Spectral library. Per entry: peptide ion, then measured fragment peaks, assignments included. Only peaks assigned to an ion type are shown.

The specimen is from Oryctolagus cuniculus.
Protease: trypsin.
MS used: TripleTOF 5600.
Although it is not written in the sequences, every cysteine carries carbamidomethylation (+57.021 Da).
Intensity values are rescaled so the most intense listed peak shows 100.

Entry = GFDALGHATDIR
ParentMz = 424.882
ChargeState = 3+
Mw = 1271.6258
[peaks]
110.072	18 <Imm-H>
120.082	72 <Imm-F>
159.076	6 <internal DA-CO>
167.092	7 <internal GH-CO>
175.120	12 <y1>
177.103	39 <a2>
187.074	5 <internal DA>
195.087	14 <internal GH>
205.096	8 <b2>
209.102	6 <internal HA>
263.102	3 <internal FD>
266.125	7 <internal GHA>
271.176	10 <y2-NH3>
288.118	3 <internal ATD>
288.204	100 <y2>
308.172	5 <internal LGH>
320.128	5 <b3>
379.208	3 <internal ALGH>
403.231	3 <y3>
441.743	4 <y8^2+>
504.280	11 <y4>
575.315	46 <y5>
712.372	6 <y6>
769.397	37 <y7>
882.474	5 <y8>
953.513	4 <y9>
1068.547	10 <y10>
//
Estimated confidence: confident